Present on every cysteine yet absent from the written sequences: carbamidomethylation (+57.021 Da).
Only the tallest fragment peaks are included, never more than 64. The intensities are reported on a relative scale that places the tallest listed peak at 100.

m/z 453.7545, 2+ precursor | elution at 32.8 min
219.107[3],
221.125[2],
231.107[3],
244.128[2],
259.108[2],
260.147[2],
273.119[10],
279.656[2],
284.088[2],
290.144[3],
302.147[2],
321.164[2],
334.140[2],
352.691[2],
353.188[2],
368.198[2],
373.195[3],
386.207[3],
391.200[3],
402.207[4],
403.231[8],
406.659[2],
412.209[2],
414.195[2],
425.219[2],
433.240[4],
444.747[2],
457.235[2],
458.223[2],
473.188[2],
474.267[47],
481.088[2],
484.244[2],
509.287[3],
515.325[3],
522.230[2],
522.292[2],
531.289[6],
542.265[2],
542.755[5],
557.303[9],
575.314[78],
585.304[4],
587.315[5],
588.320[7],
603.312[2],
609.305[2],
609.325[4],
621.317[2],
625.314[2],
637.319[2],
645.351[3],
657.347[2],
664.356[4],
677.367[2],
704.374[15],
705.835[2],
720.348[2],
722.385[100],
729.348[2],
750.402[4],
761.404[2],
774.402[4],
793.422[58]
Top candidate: LAFTAIDR (0.99)
Theoretical neutral mass: 905.4971 Da | Precursor error: -2.9 ppm | Bond coverage: 6 of 7 | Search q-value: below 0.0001 | Observed mass: 905.494 Da
Fragment ions: 290.14 is y2, 403.23 is y3, 474.27 is y4, 575.31 is y5, 722.39 is y6, 793.42 is y7, 433.24 is b4, 273.12 is y2-NH3, 386.21 is y3-NH3, 457.24 is y4-NH3, 557.30 is y5-H2O, 704.37 is y6-H2O, 352.69 is y6-H2O²⁺, 353.19 is y6-NH3²⁺, 444.75 is precursor-H2O²⁺, 391.20 is AFTA internal

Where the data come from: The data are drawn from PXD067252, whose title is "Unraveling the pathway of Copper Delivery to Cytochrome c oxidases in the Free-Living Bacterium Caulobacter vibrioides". Sample source (organism): Caulobacter vibrioides NA1000. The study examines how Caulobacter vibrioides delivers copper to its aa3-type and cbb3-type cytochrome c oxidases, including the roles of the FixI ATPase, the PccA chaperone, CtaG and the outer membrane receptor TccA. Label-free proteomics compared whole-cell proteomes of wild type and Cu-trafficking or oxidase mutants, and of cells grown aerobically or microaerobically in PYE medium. Sample details: strain: NA1000; material: whole cells. The sample was digested using trypsin. MS instrument: timsTOF Pro.